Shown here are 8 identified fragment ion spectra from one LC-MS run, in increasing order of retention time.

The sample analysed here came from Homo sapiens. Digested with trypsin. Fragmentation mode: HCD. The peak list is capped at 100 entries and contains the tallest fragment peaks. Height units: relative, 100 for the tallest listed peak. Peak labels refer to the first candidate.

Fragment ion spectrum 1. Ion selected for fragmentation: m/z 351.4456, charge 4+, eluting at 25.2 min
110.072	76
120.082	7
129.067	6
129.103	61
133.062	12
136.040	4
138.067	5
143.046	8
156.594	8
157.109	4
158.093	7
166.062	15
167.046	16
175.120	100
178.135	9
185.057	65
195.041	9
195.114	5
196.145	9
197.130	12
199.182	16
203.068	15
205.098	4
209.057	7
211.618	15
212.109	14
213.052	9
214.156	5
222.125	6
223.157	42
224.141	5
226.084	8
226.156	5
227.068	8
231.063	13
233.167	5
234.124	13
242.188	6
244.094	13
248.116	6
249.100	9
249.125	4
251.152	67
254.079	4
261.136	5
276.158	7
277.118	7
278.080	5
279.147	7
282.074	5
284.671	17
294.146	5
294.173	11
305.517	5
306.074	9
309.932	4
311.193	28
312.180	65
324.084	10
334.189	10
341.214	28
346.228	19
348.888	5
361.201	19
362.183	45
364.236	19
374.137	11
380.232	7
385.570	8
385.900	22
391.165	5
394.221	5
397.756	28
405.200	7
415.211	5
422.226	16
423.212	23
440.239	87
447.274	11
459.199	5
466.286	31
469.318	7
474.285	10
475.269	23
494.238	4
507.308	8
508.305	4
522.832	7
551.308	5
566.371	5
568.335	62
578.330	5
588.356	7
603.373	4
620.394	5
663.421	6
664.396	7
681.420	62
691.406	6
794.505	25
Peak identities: 175.120 = y1+ +R, 312.180 = y2+ +H, 156.594 = y2++, 440.239 = y3+ +Q, 568.335 = y4+ +K, 284.671 = y4++, 681.420 = y5+ +L, 341.214 = y5++, 794.505 = y6+ +I, 397.756 = y6++, 466.286 = y7++ +H, 311.193 = y7+++, 522.832 = y8++ +I, 348.888 = y8+++, 231.063 = b2+ +DD, 157.109 = y1-H2O+, 158.093 = y1-NH3+, 422.226 = y3-H2O+, 423.212 = y3-NH3+, 212.109 = y3-NH3++, 551.308 = y4-NH3+, 276.158 = y4-NH3++, 664.396 = y5-NH3+, 213.052 = b2-H2O+, 203.068 = a2+, 223.157 = internal-IH-CO, 242.188 = internal-LK, 244.094 = internal-DQ, 251.152 = internal-IH, 364.236 = internal-IHI, 394.221 = internal-KQH, 494.238 = internal-DQIH, 507.308 = internal-LKQH, 110.072 = Imm-H
Likeliest peptide: DDQIHILKQHR (confidence 0.99)
Modified residues: none; Order taken from the database: none

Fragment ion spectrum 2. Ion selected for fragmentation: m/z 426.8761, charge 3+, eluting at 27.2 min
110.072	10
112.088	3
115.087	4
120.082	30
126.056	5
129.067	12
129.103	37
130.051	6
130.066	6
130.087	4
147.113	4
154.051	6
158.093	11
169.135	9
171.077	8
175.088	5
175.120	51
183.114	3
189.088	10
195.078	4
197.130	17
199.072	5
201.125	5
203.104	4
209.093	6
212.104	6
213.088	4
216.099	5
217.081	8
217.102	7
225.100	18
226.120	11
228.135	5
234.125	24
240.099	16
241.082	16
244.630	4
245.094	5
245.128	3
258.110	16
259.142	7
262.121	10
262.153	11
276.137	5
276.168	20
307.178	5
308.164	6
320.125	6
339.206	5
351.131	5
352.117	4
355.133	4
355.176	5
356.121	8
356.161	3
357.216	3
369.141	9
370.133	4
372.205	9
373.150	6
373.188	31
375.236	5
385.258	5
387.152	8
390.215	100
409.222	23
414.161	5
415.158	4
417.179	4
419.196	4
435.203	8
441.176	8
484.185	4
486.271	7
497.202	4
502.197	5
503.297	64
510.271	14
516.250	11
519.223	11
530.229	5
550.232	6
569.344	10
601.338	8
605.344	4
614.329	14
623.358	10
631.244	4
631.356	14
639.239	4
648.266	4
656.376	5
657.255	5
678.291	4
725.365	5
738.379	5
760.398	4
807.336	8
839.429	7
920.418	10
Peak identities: 175.120 = y1+ +R, 276.168 = y2+ +T, 390.215 = y3+ +N, 503.297 = y4+ +I, 631.356 = y5+ +Q, 760.398 = y6+ +E, 262.121 = b2+ +NF, 519.223 = b4+ +QE, 648.266 = b5+ +E, 158.093 = y1-NH3+, 259.142 = y2-NH3+, 372.205 = y3-H2O+, 373.188 = y3-NH3+, 486.271 = y4-NH3+, 614.329 = y5-NH3+, 307.178 = y5-H2O++, 245.094 = b2-NH3+, 373.150 = b3-NH3+, 502.197 = b4-NH3+, 631.244 = b5-NH3+, 234.125 = a2+, 216.099 = internal-NT, 228.135 = internal-IN, 240.099 = internal-QE-H2O, 258.110 = internal-QE, 276.137 = internal-FQ, 369.141 = internal-QEE-H2O, 387.152 = internal-QEE, 112.088 = Imm-R-NH3, 120.082 = Imm-F
Likeliest peptide: NFQEEQINTR (confidence 0.99)
Modified residues: none; Order taken from the database: N1-F2, Q3-E4

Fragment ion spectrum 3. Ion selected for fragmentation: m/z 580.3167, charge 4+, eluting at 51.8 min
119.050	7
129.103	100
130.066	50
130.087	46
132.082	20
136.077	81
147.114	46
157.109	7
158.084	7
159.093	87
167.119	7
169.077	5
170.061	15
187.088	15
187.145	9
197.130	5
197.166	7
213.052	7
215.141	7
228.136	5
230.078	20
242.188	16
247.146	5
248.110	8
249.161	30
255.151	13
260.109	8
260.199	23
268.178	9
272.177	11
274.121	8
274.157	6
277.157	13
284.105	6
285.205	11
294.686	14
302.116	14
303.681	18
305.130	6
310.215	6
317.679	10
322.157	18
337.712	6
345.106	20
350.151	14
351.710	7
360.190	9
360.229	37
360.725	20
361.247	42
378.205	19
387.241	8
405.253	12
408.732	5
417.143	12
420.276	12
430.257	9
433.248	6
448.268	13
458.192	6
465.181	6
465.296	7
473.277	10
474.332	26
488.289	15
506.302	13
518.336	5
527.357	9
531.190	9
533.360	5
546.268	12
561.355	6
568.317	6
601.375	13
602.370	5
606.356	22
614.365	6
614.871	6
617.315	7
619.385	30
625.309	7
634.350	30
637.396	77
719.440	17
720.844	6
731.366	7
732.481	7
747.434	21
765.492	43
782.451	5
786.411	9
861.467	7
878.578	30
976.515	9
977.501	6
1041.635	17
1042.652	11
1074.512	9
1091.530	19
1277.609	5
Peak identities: 147.114 = y1+ +K, 260.199 = y2+ +L, 361.247 = y3+ +T, 474.332 = y4+ +I, 637.396 = y5+ +Y, 765.492 = y6+ +K, 878.578 = y7+ +L, 1041.635 = y8+ +Y, 614.365 = y9++ +W, 786.411 = y12++ +NDD, 285.205 = b2+ +RK, 448.268 = b3+ +Y, 634.350 = b4+ +W, 317.679 = b4++, 747.434 = b5+ +L, 976.515 = b7+ +ND, 1091.530 = b8+ +D, 546.268 = b8++, 1277.609 = b9+ +W, 720.844 = b10++ +Y, 129.103 = y1-H2O+, 130.087 = y1-NH3+, 242.188 = y2-H2O+, 619.385 = y5-H2O+, 268.178 = b2-NH3+, 430.257 = b3-H2O+, 1074.512 = b8-NH3+, 420.276 = a3+, 606.356 = a4+, 719.440 = a5+, 187.145 = internal-IT-CO, 197.130 = internal-IT-H2O, 215.141 = internal-IT, 228.136 = internal-LN, 230.078 = internal-ND, 249.161 = internal-YL-CO, 274.121 = internal-DW-CO, 277.157 = internal-YL, 302.116 = internal-DW, 322.157 = internal-YW-CO, 345.106 = internal-NDD, 350.151 = internal-YW, 378.205 = internal-YIT, 405.253 = internal-YLK, 417.143 = internal-DDW, 458.192 = internal-LNDD, 465.181 = internal-DWY, 506.302 = internal-KYIT, 518.336 = internal-LKYI, 531.190 = internal-NDDW, 568.317 = internal-YLKY, 136.077 = Imm-Y, 159.093 = Imm-W, 614.871 = y9++ isotope
Likeliest peptide: RKYWLNDDWYLKYITLK (confidence 0.99)
Modified residues: none; Order taken from the database: R1-K2, N6-D7

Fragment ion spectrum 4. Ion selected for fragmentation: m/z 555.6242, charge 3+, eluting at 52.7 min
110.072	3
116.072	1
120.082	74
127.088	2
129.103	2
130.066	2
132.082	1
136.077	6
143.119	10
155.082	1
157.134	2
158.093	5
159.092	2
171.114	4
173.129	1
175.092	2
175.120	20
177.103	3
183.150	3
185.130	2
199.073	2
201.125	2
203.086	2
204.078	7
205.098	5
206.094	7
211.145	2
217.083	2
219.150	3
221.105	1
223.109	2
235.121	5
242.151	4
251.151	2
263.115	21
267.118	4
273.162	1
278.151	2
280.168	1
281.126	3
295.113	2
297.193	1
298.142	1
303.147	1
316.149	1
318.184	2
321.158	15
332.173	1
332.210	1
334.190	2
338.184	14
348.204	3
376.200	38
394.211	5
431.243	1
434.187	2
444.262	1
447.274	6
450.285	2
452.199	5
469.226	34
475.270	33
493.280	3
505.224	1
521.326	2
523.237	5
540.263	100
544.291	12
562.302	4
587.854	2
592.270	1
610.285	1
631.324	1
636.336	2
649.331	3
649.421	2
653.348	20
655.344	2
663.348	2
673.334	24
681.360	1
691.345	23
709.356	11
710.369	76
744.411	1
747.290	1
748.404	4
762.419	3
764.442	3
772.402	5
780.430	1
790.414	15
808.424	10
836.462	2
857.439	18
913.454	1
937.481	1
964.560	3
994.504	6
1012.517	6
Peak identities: 175.120 = y1+ +R, 338.184 = y2+ +Y, 469.226 = y3+ +M, 540.263 = y4+ +A, 653.348 = y5+ +I, 710.369 = y6+ +G, 857.439 = y7+ +F, 636.336 = y11++, 281.126 = b2+ +[Acetyl]-TH, 394.211 = b3+ +L, 493.280 = b4+ +V, 709.356 = b6+ +SE, 808.424 = b7+ +V, 1012.517 = b9+ +FG, 158.093 = y1-NH3+, 321.158 = y2-NH3+, 452.199 = y3-NH3+, 523.237 = y4-NH3+, 263.115 = b2-H2O+, 376.200 = b3-H2O+, 475.270 = b4-H2O+, 562.302 = b5-H2O+, 691.345 = b6-H2O+, 790.414 = b7-H2O+, 937.481 = b8-H2O+, 994.504 = b9-H2O+, 655.344 = b12-H2O++, 116.072 = a1+, 681.360 = a6+, 780.430 = a7+, 143.119 = internal-GI-CO, 157.134 = internal-IA-CO, 171.114 = internal-GI, 175.092 = internal-AM-CO, 177.103 = internal-FG-CO, 185.130 = internal-IA, 199.073 = internal-SE-H2O, 203.086 = internal-AM, 205.098 = internal-FG, 217.083 = internal-SE, 242.151 = internal-GIA, 251.151 = internal-HL, 267.118 = internal-MY-CO, 295.113 = internal-MY, 318.184 = internal-FGI, 110.072 = Imm-H, 120.082 = Imm-F, 136.077 = Imm-Y
Likeliest peptide: [Acetyl]-THLVSEVFGIAMYR (confidence 0.99)
Modified residues: acetylation on the N-terminus; Order taken from the database: T1-H2, S5-E6

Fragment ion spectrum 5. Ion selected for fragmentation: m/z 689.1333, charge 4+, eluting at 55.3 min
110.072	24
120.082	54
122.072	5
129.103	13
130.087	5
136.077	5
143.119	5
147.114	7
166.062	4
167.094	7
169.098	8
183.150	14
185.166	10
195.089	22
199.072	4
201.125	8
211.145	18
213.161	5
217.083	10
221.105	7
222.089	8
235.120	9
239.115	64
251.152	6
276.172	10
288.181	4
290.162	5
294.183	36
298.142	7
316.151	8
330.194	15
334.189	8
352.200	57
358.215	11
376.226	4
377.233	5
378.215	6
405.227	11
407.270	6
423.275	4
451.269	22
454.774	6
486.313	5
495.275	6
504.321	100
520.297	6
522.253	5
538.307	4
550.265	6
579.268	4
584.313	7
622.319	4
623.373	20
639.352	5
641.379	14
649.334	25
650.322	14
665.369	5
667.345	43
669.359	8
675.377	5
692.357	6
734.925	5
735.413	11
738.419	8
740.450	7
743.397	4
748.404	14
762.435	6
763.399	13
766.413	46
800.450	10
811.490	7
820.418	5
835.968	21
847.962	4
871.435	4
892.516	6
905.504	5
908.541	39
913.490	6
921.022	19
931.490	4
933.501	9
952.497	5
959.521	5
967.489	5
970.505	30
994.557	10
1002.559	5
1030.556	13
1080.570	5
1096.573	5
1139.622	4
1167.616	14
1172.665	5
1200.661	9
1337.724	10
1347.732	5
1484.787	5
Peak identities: 147.114 = y1+ +K, 294.183 = y2+ +F, 407.270 = y3+ +I, 504.321 = y4+ +P, 641.379 = y5+ +H, 740.450 = y6+ +V, 811.490 = y7+ +A, 908.541 = y8+ +P, 454.774 = y8++, 734.925 = y12++, 800.450 = y13++ +M, 835.968 = y14++ +A, 892.516 = y15++ +I, 921.022 = y16++ +G, 994.557 = y17++ +F, 239.115 = b2+ +TH, 352.200 = b3+ +L, 451.269 = b4+ +V, 538.307 = b5+ +S, 667.345 = b6+ +E, 766.413 = b7+ +V, 913.490 = b8+ +F, 970.505 = b9+ +G, 129.103 = y1-H2O+, 130.087 = y1-NH3+, 276.172 = y2-H2O+, 486.313 = y4-H2O+, 221.105 = b2-H2O+, 334.189 = b3-H2O+, 520.297 = b5-H2O+, 649.334 = b6-H2O+, 748.404 = b7-H2O+, 952.497 = b9-H2O+, 423.275 = a4+, 639.352 = a6+, 738.419 = a7+, 169.098 = internal-PA, 183.150 = internal-LP-CO, 185.166 = internal-LV-CO, 199.072 = internal-SE-H2O, 211.145 = internal-LP, 213.161 = internal-LV, 217.083 = internal-SE, 235.120 = internal-HP, 251.152 = internal-HL, 298.142 = internal-VSE-H2O, 316.151 = internal-VSE, 358.215 = internal-PIF, 405.227 = internal-PAVH, 495.275 = internal-HPIF, 522.253 = internal-AMYR, 110.072 = Imm-H, 120.082 = Imm-F, 136.077 = Imm-Y
Likeliest peptide: THLVSEVFGIAMYRQLPAVHPIFK (confidence 0.99)
Modified residues: none; Order taken from the database: T1-H2, Y13-L16

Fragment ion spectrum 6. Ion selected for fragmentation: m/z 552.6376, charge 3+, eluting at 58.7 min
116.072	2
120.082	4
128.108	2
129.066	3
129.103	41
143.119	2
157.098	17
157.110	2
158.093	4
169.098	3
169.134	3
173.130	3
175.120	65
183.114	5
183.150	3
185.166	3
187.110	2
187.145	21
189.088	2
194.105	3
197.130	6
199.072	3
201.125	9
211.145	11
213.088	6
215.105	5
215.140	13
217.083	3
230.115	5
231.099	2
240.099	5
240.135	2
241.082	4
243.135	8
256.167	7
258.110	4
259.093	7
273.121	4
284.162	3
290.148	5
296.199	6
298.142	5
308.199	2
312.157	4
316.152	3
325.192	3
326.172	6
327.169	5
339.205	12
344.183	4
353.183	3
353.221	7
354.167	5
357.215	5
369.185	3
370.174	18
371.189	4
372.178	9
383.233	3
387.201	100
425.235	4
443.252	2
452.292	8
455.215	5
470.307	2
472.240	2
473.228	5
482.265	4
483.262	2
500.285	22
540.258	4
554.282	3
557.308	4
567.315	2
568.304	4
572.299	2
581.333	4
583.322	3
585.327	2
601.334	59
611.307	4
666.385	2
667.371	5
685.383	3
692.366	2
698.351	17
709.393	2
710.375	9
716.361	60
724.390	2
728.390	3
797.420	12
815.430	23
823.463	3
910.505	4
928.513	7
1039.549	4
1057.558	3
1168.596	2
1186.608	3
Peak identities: 175.120 = y1+ +R, 290.148 = y2+ +D, 387.201 = y3+ +P, 194.105 = y3++, 500.285 = y4+ +L, 601.334 = y5+ +T, 716.361 = y6+ +D, 815.430 = y7+ +V, 928.513 = y8+ +I, 1057.558 = y9+ +Q[Deamidated], 1186.608 = y10+ +E, 157.098 = b2+ +GV, 256.167 = b3+ +V, 357.215 = b4+ +T, 728.390 = b7+ +IEQ[Deamidated], 157.110 = y1-H2O+, 158.093 = y1-NH3+, 273.121 = y2-NH3+, 370.174 = y3-NH3+, 483.262 = y4-NH3+, 583.322 = y5-H2O+, 698.351 = y6-H2O+, 797.420 = y7-H2O+, 910.505 = y8-H2O+, 1039.549 = y9-H2O+, 1168.596 = y10-H2O+, 339.205 = b4-H2O+, 452.292 = b5-H2O+, 581.333 = b6-H2O+, 710.375 = b7-H2O+, 823.463 = b8-H2O+, 129.103 = a2+, 173.130 = internal-VT-CO, 183.114 = internal-VT-H2O, 183.150 = internal-LP-CO, 187.110 = internal-VD-CO, 187.145 = internal-TI-CO, 189.088 = internal-DT-CO, 197.130 = internal-TI-H2O, 199.072 = internal-DT-H2O, 201.125 = internal-VT, 211.145 = internal-LP, 213.088 = internal-PD, 215.105 = internal-VD, 215.140 = internal-TI, 217.083 = internal-DT, 231.099 = internal-EQ[Deamidated]-CO, 241.082 = internal-EQ[Deamidated]-H2O, 243.135 = internal-IE, 259.093 = internal-EQ[Deamidated], 298.142 = internal-VDT-H2O, 316.152 = internal-VDT, 326.172 = internal-LPD, 344.183 = internal-TIE, 354.167 = internal-IEQ[Deamidated]-H2O, 372.178 = internal-IEQ[Deamidated], 443.252 = internal-VTIE, 473.228 = internal-TIEQ[Deamidated]
Likeliest peptide: GVVTIEQ[Deamidated]IVDTLPDR (confidence 0.99)
Modified residues: deamidation on Q7; Order taken from the database: G1-V2

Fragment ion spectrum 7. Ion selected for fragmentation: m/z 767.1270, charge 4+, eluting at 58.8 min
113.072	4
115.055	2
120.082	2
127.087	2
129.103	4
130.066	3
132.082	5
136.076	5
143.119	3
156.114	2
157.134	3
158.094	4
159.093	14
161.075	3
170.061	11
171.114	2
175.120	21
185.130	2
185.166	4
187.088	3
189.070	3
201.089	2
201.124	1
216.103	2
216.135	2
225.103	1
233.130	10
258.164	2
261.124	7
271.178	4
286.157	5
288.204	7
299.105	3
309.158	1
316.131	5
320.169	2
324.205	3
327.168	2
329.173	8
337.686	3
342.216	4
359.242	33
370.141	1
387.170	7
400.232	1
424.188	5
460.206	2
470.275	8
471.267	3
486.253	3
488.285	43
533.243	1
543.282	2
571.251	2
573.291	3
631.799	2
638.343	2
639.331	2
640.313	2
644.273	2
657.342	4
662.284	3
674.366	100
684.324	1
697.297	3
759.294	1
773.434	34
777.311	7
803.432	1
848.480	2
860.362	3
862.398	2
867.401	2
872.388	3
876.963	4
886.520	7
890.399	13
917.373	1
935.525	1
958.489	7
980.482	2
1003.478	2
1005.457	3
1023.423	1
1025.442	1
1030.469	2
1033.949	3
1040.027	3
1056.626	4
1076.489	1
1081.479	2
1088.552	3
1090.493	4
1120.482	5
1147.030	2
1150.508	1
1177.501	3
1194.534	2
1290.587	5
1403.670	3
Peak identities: 175.120 = y1+ +R, 288.204 = y2+ +I, 359.242 = y3+ +A, 488.285 = y4+ +E, 674.366 = y5+ +W, 337.686 = y5++, 773.434 = y6+ +V, 886.520 = y7+ +L, 1056.626 = y9+ +GL, 803.432 = y13++, 876.963 = y14++ +F, 958.489 = y15++ +Y, 639.331 = y15+++, 1040.027 = y16++ +Y, 1088.552 = y17++ +P, 189.070 = b2+ +GM, 533.243 = b5+ +ESK, 662.284 = b6+ +E, 777.311 = b7+ +D, 890.399 = b8+ +I, 1150.508 = b10+ +PY, 1033.949 = b17++, 1090.493 = b18++ +L, 1147.030 = b19++ +L, 158.094 = y1-NH3+, 271.178 = y2-NH3+, 342.216 = y3-NH3+, 470.275 = y4-H2O+, 657.342 = y5-NH3+, 329.173 = y5-NH3++, 644.273 = b6-H2O+, 759.294 = b7-H2O+, 872.388 = b8-H2O+, 1025.442 = b17-NH3++, 1081.479 = b18-H2O++, 161.075 = a2+, 862.398 = a8+, 143.119 = internal-GL-CO, 157.134 = internal-AI-CO, 171.114 = internal-GL, 185.130 = internal-AI, 201.089 = internal-EA, 216.135 = internal-SK, 233.130 = internal-PY-CO, 261.124 = internal-PY, 286.157 = internal-VW, 316.131 = internal-WE, 387.170 = internal-WEA, 424.188 = internal-PYY, 460.206 = internal-SKED, 120.082 = Imm-F, 136.076 = Imm-Y, 159.093 = Imm-W
Likeliest peptide: GMESKEDIPYYFYRDDGLLVWEAIR (confidence 0.99)
Modified residues: none; Order taken from the database: G1-M2, E3-K5, Y13-D16

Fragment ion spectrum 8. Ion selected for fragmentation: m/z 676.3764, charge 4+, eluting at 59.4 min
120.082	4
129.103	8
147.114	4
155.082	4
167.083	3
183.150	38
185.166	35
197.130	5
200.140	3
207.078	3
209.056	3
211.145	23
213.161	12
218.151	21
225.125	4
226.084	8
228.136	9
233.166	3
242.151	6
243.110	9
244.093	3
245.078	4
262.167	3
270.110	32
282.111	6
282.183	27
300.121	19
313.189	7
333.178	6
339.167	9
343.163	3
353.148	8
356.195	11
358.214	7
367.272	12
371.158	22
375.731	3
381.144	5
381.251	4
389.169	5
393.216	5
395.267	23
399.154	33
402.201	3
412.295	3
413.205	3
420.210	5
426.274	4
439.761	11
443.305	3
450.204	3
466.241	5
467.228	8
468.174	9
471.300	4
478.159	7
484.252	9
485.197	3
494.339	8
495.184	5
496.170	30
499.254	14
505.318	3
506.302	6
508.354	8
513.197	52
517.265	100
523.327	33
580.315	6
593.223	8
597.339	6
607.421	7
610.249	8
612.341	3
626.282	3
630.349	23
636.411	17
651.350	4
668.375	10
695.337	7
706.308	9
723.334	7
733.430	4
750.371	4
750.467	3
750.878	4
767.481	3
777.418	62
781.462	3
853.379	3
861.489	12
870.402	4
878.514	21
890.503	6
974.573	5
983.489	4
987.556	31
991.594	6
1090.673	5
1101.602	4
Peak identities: 147.114 = y1+ +K, 218.151 = y2+ +A, 333.178 = y3+ +D, 420.210 = y4+ +S, 517.265 = y5+ +P, 630.349 = y6+ +L, 777.418 = y7+ +F, 890.503 = y8+ +I, 987.556 = y9+ +P, 1101.602 = y10+ +N, 750.371 = y14++, 213.161 = b2+ +IV, 494.339 = b5+ +PIA, 607.421 = b6+ +I, 1090.673 = b10+, 129.103 = y1-H2O+, 200.140 = y2-H2O+, 402.201 = y4-H2O+, 499.254 = y5-H2O+, 612.341 = y6-H2O+, 185.166 = a2+, 270.110 = internal-PGD, 282.111 = internal-PSD-H2O, 282.183 = internal-PIA, 300.121 = internal-PSD, 313.189 = internal-AIQ, 356.195 = internal-QLN, 358.214 = internal-PIF, 371.158 = internal-PSDA, 381.251 = internal-VPIA, 395.267 = internal-PIAI, 399.154 = internal-PGDE, 413.205 = internal-LPSD, 426.274 = internal-IAIQ, 471.300 = internal-PIFL, 484.252 = internal-QLNQ, 513.197 = internal-PGDEN, 523.327 = internal-PIAIQ, 610.249 = internal-PGDENP, 636.411 = internal-PIAIQL, 120.082 = Imm-F, 750.878 = y14++ isotope
Likeliest peptide: IVPIAIQLNQIPGDENPIFLPSDAK (confidence 0.99)
Modified residues: none; Order taken from the database: I1-V2, P3-A5, Q7-Q10, P12-E15